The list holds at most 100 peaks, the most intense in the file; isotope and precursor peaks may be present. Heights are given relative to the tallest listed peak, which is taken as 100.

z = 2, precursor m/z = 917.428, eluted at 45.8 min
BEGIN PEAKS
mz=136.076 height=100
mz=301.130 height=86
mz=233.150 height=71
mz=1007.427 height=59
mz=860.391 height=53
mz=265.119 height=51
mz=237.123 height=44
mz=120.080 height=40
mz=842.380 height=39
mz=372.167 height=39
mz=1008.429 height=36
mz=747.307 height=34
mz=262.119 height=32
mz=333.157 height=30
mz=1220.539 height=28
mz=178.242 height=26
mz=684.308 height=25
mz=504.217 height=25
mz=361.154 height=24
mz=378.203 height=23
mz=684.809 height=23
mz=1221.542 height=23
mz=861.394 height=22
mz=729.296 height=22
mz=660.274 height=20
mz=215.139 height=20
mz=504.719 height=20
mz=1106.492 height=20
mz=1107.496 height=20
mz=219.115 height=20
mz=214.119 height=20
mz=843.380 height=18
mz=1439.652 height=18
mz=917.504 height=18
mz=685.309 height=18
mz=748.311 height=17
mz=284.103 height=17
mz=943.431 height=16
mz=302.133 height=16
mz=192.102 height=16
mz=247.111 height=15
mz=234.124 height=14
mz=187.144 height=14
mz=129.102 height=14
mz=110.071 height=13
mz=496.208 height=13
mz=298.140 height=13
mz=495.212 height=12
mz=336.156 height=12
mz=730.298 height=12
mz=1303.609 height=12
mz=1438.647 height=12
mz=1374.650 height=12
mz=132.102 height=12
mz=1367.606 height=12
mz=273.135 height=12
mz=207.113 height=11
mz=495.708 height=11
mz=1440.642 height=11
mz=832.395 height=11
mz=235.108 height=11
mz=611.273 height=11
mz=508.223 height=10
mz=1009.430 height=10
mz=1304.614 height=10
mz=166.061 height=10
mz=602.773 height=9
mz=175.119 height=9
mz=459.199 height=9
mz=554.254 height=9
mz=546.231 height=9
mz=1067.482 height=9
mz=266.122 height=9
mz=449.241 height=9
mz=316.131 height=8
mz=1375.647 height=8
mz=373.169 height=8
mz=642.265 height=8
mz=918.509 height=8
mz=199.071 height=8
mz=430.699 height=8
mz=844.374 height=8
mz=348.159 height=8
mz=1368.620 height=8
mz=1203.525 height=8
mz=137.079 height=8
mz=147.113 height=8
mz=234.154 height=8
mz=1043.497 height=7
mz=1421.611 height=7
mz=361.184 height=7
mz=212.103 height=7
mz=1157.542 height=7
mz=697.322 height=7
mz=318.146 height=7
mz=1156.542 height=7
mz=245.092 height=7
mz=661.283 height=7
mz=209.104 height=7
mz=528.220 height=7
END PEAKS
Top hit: YHASSNSIM(+15.99)VNFAYTL
ID confidence: very strong
Modified residues: oxidation on M9 | Molecular formula: C82H120N20O26S | Intensity explained: 85% | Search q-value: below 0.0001
Peak assignments: 132.102 y1; 233.150 y2; 301.130 b2; 372.167 b3; 459.199 b4; 546.231 b5; 660.274 b6; 747.307 b7; 860.391 b8; 430.699 b8^2; 1007.427 b9; 504.217 b9^2; 1106.492 b10; 1220.539 b11; 1367.606 b12; 684.308 b12^2; 1438.647 b13; 215.139 y2-18; 378.203 y3-18; 449.241 y4-18; 528.220 b5-18; 642.265 b6-18; 729.296 b7-18; 842.380 b8-18; 943.431 b9-64; 495.212 b9-18^2; 495.708 b9-17^2; 1156.542 b11-64; 1303.609 b12-64; 1374.650 b13-64; 1421.611 b13-17; 273.135 a2; 832.395 a8; 207.113 int. AY-28; 209.104 int. HA; 214.119 int. VN; 219.115 int. M(+15.99)V-28; 234.124 int. NF-28; 235.108 int. AY; 237.123 int. YT-28; 247.111 int. M(+15.99)V; 262.119 int. NF; 265.119 int. YT; 318.146 int. AYT-18; 333.157 int. NFA; 336.156 int. AYT; 348.159 int. SIM(+15.99); 361.154 int. M(+15.99)VN; 508.223 int. M(+15.99)VNF; 110.071 immonium H; 120.080 immonium F; 136.076 immonium Y; 137.079 immonium Y M+1; 234.154 y2 M+1; 266.122 int. YT M+1; 302.133 b2 M+1; 373.169 b3 M+1; 496.208 b9-17^2 M+1; 504.719 b9^2 M+1; 661.283 b6 M+1; 684.809 b12^2 M+1; 685.309 b12^2 M+2; 730.298 b7-18 M+1; 748.311 b7 M+1; 843.380 b8-18 M+1; 861.394 b8 M+1; 1008.429 b9 M+1; 1009.430 b9 M+2; 1107.496 b10 M+1; 1157.542 b11-64 M+1; 1221.542 b11 M+1; 1304.614 b12-64 M+1; 1368.620 b12 M+1; 1375.647 b13-64 M+1; 1439.652 b13 M+1

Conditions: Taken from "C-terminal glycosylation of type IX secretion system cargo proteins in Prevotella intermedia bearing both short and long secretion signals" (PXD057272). The specimen is from Prevotella intermedia ATCC 25611 = DSM 20706. The digesting enzyme was trypsin. Source instrument: Orbitrap Fusion Lumos.